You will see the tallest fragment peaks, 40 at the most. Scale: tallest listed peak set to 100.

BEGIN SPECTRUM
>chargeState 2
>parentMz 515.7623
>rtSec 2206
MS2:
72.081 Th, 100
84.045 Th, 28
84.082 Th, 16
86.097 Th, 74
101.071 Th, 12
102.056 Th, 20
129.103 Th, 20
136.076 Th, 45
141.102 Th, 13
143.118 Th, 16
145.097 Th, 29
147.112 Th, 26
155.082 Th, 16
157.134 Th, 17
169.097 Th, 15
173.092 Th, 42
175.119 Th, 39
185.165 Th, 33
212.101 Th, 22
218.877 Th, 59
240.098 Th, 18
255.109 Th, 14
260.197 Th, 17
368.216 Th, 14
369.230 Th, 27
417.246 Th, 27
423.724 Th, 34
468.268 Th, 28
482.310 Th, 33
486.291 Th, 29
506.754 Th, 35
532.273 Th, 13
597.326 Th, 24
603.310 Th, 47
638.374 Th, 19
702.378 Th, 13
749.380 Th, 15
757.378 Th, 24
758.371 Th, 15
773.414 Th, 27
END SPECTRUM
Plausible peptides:
- QEAVADLER (0.99)
Modified residues: none | Elemental formula: C42H71N13O17 | Calculated mass: 1029.5091 Da | Precursor error: +0.9 ppm | Matched intensity: 40% | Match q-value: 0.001 | Observed mass: 1029.510 Da | Specificity: one end was not made by the enzyme | Stretches of unproven order: Q1-E2, L7-E8
Explained peaks: [(72.081, "imm V"), (84.045, "imm E-H2O"), (86.097, "imm L/I"), (101.071, "a1"), (102.056, "imm E"), (175.119, "y1"), (240.098, "b2-H2O"), (417.246, "y3"), (506.754, "precursor-H2O(2+)"), (532.273, "y4"), (603.310, "y5"), (702.378, "y6"), (773.414, "y7")]

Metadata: Derived from Drosophila melanogaster. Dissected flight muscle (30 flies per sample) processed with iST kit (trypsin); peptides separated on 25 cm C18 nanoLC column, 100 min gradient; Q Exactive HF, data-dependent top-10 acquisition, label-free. Sample details: material: flight muscle. The enzyme used for digestion was trypsin. Instrument used: Q Exactive HF. Fragmentation used: HCD.